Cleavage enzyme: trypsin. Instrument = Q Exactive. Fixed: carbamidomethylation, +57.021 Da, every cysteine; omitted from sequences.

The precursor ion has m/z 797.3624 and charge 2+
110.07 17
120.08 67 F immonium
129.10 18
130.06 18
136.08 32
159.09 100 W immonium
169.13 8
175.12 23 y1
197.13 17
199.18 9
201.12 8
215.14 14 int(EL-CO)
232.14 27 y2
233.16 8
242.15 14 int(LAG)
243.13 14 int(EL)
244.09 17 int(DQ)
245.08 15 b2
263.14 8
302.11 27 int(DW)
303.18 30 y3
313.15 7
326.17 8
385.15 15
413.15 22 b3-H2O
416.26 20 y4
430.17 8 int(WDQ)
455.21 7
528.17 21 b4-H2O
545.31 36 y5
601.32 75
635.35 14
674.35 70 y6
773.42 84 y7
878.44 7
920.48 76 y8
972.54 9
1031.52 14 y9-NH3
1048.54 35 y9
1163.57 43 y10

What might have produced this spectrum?
EDWDQFVEELAGR
Reliability: firm, 99%
Other candidates: -

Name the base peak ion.
What appears at m/z 159.09 is W immonium, namely the immonium ion of tryptophan.